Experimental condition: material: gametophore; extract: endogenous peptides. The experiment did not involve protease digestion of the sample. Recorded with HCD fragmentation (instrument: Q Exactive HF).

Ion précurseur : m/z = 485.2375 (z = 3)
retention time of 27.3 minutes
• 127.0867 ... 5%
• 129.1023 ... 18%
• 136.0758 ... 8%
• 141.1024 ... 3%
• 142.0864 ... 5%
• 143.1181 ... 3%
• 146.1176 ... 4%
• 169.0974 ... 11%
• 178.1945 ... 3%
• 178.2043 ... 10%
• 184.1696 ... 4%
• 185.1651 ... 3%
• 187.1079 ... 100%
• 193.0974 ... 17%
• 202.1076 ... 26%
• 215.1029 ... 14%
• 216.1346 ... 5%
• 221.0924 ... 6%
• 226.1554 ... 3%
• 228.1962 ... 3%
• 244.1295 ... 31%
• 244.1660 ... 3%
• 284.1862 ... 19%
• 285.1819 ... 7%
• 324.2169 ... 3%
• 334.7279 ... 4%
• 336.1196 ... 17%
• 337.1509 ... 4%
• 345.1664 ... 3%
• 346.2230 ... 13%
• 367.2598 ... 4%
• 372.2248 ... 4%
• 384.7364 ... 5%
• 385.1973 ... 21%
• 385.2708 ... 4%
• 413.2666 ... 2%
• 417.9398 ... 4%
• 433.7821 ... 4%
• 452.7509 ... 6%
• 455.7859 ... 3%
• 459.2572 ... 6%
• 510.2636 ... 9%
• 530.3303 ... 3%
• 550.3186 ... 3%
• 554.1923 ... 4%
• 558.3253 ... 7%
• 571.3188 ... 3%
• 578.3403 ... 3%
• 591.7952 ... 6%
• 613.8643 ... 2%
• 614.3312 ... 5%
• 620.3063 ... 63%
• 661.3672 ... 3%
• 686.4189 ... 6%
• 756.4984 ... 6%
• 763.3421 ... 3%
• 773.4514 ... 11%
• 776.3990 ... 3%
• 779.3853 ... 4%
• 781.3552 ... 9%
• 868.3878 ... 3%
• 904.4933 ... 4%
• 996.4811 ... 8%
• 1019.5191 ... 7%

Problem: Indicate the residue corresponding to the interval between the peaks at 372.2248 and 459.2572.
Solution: With a residue mass of 87.0320, serine (S) matches the gap of 87.0324.

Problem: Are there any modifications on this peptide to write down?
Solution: None to report.

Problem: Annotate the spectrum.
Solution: 136.0758 (Y immonium); 141.1024 (PA-CO internal); 169.0974 (PA internal); 187.1079 (a2); 193.0974 (GY-CO internal); 215.1029 (b2); 216.1346 (SK internal); 221.0924 (GY internal); 226.1554 (KP internal); 244.1295 (y3); 336.1196 (GYD internal); 372.2248 (y4); 452.7509 (y9++); 459.2572 (y5); 510.2636 (y10++); 558.3253 (y6); 591.7952 (y11++); 620.3063 (y12++); 686.4189 (y7); 773.4514 (y8); 904.4933 (y9); 1019.5191 (y10)

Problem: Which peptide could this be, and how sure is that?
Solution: DVGYDMSKVSKPAG - firm, 99%

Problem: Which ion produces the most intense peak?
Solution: mz=187.1079; ion=a2; description=the first 2 residues (DV), charge 1+, minus CO